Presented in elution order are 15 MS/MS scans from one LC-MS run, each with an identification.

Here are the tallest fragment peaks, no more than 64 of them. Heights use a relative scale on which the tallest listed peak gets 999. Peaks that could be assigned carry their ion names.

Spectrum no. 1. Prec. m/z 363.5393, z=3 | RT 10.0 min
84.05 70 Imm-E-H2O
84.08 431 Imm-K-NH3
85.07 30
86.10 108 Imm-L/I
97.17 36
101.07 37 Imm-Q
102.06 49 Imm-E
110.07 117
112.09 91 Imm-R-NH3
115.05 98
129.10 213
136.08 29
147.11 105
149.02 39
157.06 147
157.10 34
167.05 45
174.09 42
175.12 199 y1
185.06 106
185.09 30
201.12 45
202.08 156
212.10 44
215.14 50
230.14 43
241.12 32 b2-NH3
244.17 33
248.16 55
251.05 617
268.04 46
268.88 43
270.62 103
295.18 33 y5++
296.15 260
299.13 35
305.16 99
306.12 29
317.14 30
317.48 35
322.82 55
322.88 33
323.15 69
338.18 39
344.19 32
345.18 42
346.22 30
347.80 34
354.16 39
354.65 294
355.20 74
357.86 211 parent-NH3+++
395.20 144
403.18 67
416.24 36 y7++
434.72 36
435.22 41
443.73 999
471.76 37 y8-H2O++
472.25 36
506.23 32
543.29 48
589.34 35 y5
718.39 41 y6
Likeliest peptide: KEIEASQKR
How sure: good, 90%
Mods: none
Monoisotopic mass: 1087.5986 Da
Matched intensity: 22%
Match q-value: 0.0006
Observed mass: 1087.596 Da

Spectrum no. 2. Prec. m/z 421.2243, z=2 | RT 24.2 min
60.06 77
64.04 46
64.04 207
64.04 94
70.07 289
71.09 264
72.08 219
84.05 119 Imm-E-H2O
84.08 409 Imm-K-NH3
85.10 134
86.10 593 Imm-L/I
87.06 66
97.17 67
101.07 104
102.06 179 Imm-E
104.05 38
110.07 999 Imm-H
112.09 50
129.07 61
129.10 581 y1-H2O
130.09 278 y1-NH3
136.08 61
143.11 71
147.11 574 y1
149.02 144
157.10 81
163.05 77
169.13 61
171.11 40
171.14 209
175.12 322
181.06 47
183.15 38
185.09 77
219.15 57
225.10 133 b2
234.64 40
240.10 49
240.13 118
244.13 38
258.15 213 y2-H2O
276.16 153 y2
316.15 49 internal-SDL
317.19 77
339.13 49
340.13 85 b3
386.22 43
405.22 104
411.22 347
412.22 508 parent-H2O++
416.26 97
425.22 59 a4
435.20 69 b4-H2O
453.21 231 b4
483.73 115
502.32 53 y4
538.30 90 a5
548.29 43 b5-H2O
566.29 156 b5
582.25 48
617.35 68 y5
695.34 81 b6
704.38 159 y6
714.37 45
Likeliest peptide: HSDLIEK
How sure: firm, 99%
Mods: none
Monoisotopic mass: 840.4341 Da
Matched intensity: 59%
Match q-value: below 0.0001
Observed mass: 840.434 Da

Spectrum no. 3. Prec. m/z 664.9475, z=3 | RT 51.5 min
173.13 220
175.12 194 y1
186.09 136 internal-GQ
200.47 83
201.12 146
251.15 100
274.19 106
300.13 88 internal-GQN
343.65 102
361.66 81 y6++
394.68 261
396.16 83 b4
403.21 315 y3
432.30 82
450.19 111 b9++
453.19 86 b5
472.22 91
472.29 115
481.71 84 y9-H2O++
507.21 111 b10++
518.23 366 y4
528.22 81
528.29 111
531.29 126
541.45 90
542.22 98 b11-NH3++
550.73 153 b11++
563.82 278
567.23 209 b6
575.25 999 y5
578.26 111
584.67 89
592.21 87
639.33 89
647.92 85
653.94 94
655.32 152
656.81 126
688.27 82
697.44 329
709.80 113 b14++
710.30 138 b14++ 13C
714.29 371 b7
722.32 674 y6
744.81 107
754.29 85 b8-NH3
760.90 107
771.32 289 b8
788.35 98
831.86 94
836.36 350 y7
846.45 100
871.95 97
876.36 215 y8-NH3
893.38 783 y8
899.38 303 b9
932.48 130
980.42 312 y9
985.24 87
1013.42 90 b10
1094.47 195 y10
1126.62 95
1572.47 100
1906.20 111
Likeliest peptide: SGNHGNFGQNSGNFGDNNR
How sure: firm, 99%
Mods: none
Monoisotopic mass: 1991.8219 Da
Matched intensity: 62%
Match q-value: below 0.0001
Observed mass: 1991.821 Da

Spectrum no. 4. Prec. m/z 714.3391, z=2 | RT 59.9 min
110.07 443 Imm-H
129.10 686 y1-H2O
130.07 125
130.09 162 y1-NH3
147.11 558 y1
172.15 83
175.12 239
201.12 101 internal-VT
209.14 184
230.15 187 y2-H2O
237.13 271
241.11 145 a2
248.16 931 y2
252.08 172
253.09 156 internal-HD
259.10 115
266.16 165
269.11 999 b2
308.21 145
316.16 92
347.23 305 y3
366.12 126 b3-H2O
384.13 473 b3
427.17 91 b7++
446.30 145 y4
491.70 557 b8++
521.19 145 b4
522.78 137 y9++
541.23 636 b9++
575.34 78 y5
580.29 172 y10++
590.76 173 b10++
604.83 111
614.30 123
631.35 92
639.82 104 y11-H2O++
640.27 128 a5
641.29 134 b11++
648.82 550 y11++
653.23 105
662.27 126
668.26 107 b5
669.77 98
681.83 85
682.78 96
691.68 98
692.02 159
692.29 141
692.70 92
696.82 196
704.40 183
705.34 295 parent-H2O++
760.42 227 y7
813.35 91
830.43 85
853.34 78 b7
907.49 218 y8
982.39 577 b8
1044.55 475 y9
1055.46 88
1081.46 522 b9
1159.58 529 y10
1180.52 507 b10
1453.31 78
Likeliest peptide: MHDHFNAEVVTK
How sure: firm, 99%
Mods: none
Monoisotopic mass: 1426.6663 Da
Matched intensity: 77%
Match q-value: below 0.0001
Observed mass: 1426.664 Da

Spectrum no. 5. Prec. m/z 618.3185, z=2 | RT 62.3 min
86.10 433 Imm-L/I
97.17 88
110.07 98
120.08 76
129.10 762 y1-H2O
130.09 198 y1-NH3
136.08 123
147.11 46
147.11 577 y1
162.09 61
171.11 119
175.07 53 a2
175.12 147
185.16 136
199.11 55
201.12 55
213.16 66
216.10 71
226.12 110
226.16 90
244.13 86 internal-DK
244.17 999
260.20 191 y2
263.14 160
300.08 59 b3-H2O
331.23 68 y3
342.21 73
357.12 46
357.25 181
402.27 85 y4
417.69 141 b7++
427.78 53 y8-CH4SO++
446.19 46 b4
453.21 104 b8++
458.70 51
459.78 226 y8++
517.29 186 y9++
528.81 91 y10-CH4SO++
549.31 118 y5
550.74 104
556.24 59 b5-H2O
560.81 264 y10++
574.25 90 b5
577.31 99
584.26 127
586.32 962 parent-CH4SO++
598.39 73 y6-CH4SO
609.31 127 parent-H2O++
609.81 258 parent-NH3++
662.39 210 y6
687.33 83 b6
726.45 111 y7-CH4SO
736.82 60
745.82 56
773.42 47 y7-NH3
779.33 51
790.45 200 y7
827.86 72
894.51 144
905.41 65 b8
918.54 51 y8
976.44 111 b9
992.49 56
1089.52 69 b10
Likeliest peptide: DSDKQIM(ox)AALK
How sure: firm, 99%
Mods: oxidation on M7
Monoisotopic mass: 1234.6227 Da
Matched intensity: 63%
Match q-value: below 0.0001
Observed mass: 1234.622 Da

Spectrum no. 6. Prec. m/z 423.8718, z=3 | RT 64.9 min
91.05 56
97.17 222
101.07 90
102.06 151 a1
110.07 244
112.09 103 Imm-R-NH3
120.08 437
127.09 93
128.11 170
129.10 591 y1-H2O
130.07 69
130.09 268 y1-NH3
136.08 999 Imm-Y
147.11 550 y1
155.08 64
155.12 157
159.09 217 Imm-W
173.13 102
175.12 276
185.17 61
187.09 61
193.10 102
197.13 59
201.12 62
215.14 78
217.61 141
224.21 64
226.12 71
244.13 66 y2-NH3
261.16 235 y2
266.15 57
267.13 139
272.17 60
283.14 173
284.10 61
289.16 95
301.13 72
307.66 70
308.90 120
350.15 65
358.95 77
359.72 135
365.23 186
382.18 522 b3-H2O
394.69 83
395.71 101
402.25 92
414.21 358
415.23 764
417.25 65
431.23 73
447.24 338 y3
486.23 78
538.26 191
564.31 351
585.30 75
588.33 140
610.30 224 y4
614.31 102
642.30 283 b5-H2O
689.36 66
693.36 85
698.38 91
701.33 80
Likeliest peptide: ENRPYYWNK
How sure: firm, 99%
Mods: none
Monoisotopic mass: 1268.5938 Da
Matched intensity: 40%
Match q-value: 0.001
Observed mass: 1268.594 Da

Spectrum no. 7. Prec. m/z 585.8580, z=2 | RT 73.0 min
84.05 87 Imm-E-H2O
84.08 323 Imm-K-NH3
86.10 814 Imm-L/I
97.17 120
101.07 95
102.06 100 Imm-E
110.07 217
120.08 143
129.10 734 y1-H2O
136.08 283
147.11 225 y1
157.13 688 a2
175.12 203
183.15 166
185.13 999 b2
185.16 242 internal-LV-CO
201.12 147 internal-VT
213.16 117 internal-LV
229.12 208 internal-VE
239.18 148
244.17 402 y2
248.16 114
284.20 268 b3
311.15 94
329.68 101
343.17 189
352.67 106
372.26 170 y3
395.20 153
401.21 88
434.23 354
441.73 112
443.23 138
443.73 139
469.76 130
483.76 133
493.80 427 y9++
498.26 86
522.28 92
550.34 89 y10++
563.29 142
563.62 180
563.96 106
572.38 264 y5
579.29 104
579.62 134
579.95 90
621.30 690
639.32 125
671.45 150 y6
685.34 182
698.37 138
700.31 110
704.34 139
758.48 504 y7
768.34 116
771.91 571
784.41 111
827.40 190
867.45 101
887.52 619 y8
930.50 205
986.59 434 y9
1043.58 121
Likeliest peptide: ALVESVTVKPK
How sure: firm, 99%
Mods: none
Monoisotopic mass: 1169.7020 Da
Matched intensity: 54%
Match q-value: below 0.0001
Observed mass: 1169.701 Da
Likely interfering peptide: VRHEYVTVM(ox)PEGYR, charge 3, m/z 584.62; its peaks: y1 175.12, y3 395.20, b4 522.28, y5 621.30, b5 685.34, y6 768.34, b6 784.41

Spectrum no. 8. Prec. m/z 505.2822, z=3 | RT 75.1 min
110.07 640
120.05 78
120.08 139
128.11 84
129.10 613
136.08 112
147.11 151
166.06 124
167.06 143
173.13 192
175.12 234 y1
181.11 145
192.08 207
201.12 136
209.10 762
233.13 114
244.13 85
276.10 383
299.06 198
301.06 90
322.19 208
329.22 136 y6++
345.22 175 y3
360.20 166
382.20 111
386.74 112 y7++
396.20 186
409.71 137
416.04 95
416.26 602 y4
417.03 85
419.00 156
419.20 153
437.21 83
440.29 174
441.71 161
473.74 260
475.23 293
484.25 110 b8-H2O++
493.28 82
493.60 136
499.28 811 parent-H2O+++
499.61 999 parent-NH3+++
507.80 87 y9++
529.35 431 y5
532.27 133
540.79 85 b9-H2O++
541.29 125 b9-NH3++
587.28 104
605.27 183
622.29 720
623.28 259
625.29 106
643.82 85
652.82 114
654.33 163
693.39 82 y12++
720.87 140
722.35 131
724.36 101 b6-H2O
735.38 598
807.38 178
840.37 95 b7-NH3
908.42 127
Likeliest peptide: QNEKLEDKLAAVR
How sure: firm, 99%
Mods: none
Monoisotopic mass: 1512.8260 Da
Matched intensity: 30%
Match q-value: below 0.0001
Observed mass: 1512.825 Da

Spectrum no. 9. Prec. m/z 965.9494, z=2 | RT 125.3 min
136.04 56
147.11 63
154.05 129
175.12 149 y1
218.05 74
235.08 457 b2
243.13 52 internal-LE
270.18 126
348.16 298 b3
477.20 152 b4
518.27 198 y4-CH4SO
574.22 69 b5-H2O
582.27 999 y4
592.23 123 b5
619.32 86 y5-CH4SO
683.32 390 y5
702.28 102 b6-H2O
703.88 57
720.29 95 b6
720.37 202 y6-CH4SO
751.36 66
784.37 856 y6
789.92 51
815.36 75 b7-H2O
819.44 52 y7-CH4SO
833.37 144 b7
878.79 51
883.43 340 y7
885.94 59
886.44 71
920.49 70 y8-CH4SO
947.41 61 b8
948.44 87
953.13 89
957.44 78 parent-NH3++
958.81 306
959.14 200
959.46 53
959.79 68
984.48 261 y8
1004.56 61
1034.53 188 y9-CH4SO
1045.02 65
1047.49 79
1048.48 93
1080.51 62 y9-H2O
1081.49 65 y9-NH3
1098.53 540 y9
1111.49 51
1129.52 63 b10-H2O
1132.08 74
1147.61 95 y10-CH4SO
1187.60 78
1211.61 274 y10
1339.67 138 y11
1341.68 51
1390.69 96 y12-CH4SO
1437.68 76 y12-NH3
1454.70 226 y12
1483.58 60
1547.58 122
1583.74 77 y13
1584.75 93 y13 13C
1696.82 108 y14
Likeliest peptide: SM(ox)LEDQLNTVTTPM(ox)YR
How sure: firm, 99%
Mods: oxidation on M2 and oxidation on M14
Monoisotopic mass: 1929.8812 Da
Matched intensity: 76%
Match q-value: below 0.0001
Observed mass: 1929.884 Da

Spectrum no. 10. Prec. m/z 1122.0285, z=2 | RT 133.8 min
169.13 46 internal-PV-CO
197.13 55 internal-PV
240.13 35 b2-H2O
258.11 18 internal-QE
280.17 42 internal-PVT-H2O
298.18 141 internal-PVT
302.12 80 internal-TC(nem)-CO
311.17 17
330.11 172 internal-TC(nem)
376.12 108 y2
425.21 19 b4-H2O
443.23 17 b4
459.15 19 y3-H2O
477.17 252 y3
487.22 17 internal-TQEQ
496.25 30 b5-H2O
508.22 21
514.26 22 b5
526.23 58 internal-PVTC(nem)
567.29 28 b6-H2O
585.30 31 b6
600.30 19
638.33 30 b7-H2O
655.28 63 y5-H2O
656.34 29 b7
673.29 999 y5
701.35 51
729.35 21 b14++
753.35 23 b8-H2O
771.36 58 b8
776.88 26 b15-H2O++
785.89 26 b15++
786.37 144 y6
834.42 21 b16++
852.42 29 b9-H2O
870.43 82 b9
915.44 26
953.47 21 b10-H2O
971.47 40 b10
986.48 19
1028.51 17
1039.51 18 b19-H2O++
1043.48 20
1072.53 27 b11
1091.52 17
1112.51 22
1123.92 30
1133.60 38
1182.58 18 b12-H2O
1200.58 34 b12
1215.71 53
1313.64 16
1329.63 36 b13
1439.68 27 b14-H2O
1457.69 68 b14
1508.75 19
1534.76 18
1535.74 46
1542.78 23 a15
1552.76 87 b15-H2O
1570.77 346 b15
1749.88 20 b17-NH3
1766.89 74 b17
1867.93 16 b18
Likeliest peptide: EKNAAAADVTTQEQLPVTC(nem)E
How sure: firm, 99%
Mods: N-ethylmaleimide on C19
Monoisotopic mass: 2242.0423 Da
Matched intensity: 89%
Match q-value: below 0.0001
Observed mass: 2242.042 Da

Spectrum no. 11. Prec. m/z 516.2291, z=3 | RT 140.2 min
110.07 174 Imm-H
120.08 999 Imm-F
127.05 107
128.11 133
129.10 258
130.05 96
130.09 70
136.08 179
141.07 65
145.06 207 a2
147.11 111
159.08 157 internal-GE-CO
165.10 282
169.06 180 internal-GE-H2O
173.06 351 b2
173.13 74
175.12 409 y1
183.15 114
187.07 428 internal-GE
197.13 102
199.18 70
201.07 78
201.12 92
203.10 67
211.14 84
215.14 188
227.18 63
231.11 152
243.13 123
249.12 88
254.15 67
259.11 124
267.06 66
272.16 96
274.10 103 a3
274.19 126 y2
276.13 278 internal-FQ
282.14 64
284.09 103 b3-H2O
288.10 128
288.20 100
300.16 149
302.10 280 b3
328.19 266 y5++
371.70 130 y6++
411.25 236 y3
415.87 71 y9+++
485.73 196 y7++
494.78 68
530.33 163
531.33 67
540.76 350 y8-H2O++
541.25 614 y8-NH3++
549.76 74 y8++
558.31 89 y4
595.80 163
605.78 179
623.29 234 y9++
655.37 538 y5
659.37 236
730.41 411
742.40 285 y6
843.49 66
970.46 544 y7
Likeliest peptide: DGEFQC(nem)SPFHVR
How sure: firm, 99%
Mods: N-ethylmaleimide on C6
Monoisotopic mass: 1545.6671 Da
Matched intensity: 61%
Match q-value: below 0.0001
Observed mass: 1545.665 Da

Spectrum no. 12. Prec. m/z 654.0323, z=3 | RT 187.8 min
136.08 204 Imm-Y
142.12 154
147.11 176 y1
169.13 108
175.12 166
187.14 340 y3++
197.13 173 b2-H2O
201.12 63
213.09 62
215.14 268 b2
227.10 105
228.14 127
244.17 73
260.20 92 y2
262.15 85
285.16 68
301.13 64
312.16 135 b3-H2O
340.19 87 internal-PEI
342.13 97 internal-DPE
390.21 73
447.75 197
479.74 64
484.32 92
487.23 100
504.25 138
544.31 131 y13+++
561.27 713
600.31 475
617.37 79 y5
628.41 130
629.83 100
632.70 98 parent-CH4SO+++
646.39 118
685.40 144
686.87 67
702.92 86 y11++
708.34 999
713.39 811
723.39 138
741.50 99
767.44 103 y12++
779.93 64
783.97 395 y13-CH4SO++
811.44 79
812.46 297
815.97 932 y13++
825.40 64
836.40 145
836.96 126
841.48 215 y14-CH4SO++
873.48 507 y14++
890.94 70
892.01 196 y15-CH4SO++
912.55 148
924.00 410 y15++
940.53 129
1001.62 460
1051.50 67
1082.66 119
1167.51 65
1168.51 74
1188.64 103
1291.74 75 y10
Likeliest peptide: ITDPEILELRYPM(ox)ILK
How sure: firm, 99%
Mods: oxidation on M13
Monoisotopic mass: 1959.0751 Da
Matched intensity: 39%
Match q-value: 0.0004
Observed mass: 1959.075 Da
Likely interfering peptide: NRESLIVQTFKELNTQFGNQSR, charge 4, m/z 653.09; its peaks: y1 175.12, y2 262.15, y3 390.21, b4 487.23, y4 504.25, y5 561.27, b5 600.31, y6 708.34, b6 713.39, b7 812.46, y7 836.40, y9 1051.50, b10 1188.64

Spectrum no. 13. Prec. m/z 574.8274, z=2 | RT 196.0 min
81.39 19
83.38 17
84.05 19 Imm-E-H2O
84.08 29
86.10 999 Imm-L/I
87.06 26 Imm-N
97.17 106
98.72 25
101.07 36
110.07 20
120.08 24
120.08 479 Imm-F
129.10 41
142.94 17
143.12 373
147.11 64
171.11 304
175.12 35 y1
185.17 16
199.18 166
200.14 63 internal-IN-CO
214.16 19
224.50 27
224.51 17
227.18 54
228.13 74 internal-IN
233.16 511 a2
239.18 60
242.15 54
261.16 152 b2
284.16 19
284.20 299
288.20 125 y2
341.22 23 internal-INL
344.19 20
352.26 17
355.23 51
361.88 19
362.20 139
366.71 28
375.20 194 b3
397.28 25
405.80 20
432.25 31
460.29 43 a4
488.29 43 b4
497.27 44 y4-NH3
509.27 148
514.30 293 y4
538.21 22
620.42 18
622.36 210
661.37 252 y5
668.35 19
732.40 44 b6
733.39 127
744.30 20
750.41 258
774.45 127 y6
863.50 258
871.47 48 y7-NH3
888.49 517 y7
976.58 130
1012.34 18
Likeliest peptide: FINLFPEIR
How sure: firm, 99%
Mods: none
Monoisotopic mass: 1147.6390 Da
Matched intensity: 55%
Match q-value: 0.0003
Observed mass: 1147.640 Da
Likely interfering peptide: GILLQLFGGTK, charge 2, m/z 573.85; its peaks: y1 147.11, b2 171.11, b3 284.20, y4 362.20, b4 397.28, y5 509.27, y6 622.36, y7 750.41, y8 863.50, y9 976.58

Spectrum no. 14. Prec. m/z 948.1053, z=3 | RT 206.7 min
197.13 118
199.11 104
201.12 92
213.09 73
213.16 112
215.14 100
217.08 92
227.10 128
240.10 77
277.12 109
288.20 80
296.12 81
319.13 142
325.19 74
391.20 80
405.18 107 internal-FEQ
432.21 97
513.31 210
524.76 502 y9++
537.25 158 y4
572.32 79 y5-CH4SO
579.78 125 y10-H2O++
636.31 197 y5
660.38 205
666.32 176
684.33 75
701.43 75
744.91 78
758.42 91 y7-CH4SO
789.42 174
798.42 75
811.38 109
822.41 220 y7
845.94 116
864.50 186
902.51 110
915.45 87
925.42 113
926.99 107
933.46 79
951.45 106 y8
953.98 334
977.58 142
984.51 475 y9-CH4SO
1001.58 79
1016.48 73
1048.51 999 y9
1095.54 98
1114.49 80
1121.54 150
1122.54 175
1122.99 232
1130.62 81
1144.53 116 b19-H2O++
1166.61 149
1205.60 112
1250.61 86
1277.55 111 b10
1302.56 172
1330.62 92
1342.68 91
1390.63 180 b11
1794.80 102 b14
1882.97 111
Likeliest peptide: GNYDYFM(ox)LKEIFEQPESVVNTM(ox)R
How sure: good, 90%
Mods: oxidation on M7 and oxidation on M22
Monoisotopic mass: 2841.2990 Da
Matched intensity: 38%
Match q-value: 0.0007
Observed mass: 2841.294 Da

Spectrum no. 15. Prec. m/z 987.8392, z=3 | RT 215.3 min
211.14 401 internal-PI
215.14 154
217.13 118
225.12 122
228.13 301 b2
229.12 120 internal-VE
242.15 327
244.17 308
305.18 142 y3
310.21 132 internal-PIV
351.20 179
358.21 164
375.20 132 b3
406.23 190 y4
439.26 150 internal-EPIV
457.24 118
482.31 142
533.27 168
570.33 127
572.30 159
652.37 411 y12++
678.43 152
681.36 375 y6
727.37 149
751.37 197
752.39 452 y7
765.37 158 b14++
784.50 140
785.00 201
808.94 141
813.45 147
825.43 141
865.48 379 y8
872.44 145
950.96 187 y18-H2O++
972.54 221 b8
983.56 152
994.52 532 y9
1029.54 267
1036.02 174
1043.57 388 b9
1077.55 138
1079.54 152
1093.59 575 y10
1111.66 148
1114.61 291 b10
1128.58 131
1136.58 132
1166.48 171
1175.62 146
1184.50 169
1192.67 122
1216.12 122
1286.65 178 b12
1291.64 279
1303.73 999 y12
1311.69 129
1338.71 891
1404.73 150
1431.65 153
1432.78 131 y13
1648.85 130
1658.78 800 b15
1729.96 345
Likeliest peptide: NIFSIFHLAAGDNEEPIVELAFQTTGK
How sure: firm, 99%
Mods: none
Monoisotopic mass: 2960.4920 Da
Matched intensity: 50%
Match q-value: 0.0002
Observed mass: 2960.496 Da

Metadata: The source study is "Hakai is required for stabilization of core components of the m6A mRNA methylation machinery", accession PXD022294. Sample origin: Drosophila melanogaster. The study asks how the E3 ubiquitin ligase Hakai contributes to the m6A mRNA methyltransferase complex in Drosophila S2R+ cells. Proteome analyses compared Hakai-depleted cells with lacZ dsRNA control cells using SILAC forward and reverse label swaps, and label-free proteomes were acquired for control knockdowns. Peptides were generated by digestion with trypsin. Spectra from Q Exactive Plus, fragmentation method HCD.